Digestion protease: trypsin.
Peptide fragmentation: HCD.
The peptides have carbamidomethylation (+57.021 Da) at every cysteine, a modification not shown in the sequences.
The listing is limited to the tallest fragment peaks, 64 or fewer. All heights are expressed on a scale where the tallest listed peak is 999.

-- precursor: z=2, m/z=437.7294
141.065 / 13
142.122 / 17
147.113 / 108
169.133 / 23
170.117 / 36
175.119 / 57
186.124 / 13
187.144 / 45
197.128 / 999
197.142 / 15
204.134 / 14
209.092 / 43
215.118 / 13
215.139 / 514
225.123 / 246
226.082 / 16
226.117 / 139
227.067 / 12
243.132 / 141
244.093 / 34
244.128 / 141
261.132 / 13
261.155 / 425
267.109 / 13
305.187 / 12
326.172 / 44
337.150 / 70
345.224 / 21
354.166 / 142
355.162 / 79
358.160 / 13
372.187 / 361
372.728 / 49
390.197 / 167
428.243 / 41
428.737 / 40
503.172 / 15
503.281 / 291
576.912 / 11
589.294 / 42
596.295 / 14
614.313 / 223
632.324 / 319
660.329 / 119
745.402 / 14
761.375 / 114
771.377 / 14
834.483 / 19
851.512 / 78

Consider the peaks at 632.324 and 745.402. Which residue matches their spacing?
Difference 113.078, in line with leucine or isoleucine (L/I) (residue mass 113.084).

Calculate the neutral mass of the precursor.
873.444 Da, found by subtracting 1.00728 from the m/z and multiplying the difference by 2.

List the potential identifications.
1) EIELENK (confidence 99%)

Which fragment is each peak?
y1 = 147.113; a2 = 215.139; b2-H2O = 225.123; internal EN-H2O = 226.082; b2 = 243.132; internal EN = 244.093; y2-NH3 = 244.128; y2 = 261.155; b3-H2O = 354.166; y3-H2O = 372.187; y3 = 390.197; y4 = 503.281; b5-H2O = 596.295; y5 = 632.324; y6 = 745.402

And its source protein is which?
Chaperonin GroEL (groEL, Q6MRI1, Bdellovibrio bacteriovorus), residues 58 to 64.

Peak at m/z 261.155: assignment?
That's y2 at m/z 261.155, in other words the last 2 residues (NK), charge 1+.

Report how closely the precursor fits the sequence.
Theoretical m/z 437.7295; mass error -0.1 ppm.

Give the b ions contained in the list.
b2.